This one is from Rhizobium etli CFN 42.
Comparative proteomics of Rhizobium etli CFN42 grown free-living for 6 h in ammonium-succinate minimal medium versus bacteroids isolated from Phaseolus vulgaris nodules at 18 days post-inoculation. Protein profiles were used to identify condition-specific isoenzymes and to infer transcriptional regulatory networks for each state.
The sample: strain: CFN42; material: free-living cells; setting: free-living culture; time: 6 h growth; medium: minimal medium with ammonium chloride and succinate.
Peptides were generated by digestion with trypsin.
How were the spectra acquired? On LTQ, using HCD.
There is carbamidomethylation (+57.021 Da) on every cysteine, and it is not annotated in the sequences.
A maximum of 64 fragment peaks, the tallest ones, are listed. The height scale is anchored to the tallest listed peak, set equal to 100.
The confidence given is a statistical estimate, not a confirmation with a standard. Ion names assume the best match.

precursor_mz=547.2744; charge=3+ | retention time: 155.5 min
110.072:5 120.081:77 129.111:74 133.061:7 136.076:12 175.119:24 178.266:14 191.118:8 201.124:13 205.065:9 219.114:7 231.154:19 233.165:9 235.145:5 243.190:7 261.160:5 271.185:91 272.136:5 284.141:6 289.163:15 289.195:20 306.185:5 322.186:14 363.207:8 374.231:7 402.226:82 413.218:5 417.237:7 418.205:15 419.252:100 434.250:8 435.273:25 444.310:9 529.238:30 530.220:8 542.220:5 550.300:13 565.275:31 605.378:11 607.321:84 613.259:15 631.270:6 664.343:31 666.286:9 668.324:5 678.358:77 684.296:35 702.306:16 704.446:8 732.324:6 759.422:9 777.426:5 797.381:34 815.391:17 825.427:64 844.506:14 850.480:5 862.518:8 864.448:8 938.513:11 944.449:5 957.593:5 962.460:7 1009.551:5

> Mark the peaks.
[(175.119, "y1"), (322.186, "y2"), (435.273, "y3"), (550.300, "y4"), (607.321, "y5"), (678.358, "y6"), (825.427, "y7"), (413.218, "y7++"), (938.513, "y8"), (1009.551, "y9"), (631.270, "b8"), (702.306, "b9"), (815.391, "b10"), (962.460, "b11"), (542.220, "b7-H2O"), (613.259, "b8-H2O"), (684.296, "b9-H2O"), (797.381, "b10-H2O"), (944.449, "b11-H2O"), (191.118, "int FA-CO"), (219.114, "int FA"), (233.165, "int LF-CO"), (261.160, "int LF"), (120.081, "immonium F")]

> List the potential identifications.
  AGTGGSEAALFAGDLFR (confidence 99%)
Likely also present: LLHAGIVASLVNEFR (3+), giving y4 565.275, b6 605.378, y5 664.343, b7 704.446, y6 777.426, b9 862.518